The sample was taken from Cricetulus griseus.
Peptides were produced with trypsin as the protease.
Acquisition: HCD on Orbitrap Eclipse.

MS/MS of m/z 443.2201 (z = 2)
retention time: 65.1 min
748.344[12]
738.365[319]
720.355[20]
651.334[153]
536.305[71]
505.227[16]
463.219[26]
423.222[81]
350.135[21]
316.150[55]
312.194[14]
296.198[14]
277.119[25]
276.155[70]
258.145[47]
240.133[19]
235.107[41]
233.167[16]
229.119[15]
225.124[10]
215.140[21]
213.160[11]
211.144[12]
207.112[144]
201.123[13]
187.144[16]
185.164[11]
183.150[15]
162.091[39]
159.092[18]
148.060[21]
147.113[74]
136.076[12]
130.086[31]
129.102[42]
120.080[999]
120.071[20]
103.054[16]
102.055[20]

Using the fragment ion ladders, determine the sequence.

The precursor, m/z 443.2201 with charge state 2+, has neutral mass 884.426 Da.

We read the y series from the C-terminus, starting from water plus a proton (19.018):
y1 147.113: +128.095 = K
y2 276.155: +129.042 = E
y3 423.222: +147.067 = F
y4 536.305: +113.083 = L/I
y5 651.334: +115.029 = D
y6 738.365: +87.031 = S
End of the y ladder to MH+: 147.07 = F

Starting from a proton (1.007), the b series reads from the N-terminus:
b2 235.107: +234.100 = maybe A + Y, or F + S, or H + P; order not shown
b3 350.135: +115.028 = D
b4 463.219: +113.084 = L/I
From: last b ion; to: whole peptide (MH+ - H2O); difference: 404.20 = an open gap

Record: peptide FSDLFEK, matched; mass 884.428 Da, calculated. The mass differences alone cannot distinguish L from I.

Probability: 99%
Marked peaks: Imm-E at 102.055; Imm-F at 120.080; y1-18 at 129.102; y1-17 at 130.086; y1 at 147.113; int. DL-28 at 201.123; a2 at 207.112; int. DL at 229.119; b2 at 235.107; y2-18 at 258.145; y2 at 276.155; int. FE at 277.119; int. SDL at 316.150; b3 at 350.135; y3 at 423.222; b4 at 463.219; int. DLFE at 505.227; y4 at 536.305; y5 at 651.334; y6-18 at 720.355; y6 at 738.365